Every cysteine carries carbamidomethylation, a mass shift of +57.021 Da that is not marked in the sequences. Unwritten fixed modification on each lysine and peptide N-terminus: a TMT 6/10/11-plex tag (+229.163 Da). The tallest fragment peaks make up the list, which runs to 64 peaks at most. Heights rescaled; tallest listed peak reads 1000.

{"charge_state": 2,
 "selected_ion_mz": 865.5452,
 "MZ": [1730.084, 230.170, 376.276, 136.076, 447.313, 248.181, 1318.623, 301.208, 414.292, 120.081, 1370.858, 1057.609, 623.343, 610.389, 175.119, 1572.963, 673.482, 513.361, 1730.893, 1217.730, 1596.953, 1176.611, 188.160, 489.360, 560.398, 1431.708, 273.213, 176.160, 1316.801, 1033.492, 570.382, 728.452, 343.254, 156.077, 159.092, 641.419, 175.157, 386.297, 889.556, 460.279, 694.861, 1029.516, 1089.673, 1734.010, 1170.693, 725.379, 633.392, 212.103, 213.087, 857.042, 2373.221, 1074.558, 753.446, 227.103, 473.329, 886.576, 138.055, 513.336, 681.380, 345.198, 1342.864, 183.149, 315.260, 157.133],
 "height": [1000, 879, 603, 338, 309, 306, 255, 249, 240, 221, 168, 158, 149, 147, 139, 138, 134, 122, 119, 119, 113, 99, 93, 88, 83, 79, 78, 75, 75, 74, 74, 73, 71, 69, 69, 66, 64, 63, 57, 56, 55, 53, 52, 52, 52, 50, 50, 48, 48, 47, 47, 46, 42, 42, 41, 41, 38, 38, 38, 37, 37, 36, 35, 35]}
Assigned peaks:
y1: 376.28
y2: 447.31
y3: 560.40
y4: 673.48
y6: 889.56
y8: 1089.67
y10: 1217.73
y11: 1316.80
b1: 301.21
b2: 414.29
b3: 513.36
b4: 570.38
b5: 641.42
b6: 728.45
b9: 1057.61
b10: 1170.69
a1: 273.21
a2: 386.30
precursor: 1730.08
intact tag: 230.17
Plausible peptides:
- AIVGASLTDILAK (very strong)
Modifications: only the fixed ones
Precursor error: +0.2 ppm
Share of listed intensity explained: 54%
Backbone bonds with an ion: 11 of 12
Precursor neutral mass: 1729.076 Da
Stretches of unproven order: T8-D9

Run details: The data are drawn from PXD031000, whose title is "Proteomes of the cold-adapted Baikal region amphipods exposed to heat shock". Experimental condition: organism: Eulimnogammarus verrucosus; material: whole body; mixed conditions: heat shock (24.6 °C, 24 h), control 6 °C before and after exposition, pooled reference. Digestion enzyme: trypsin. Instrument | Q Exactive. Peaks come from MaxQuant's processed lists, in which most multiply charged fragments are given as 1+.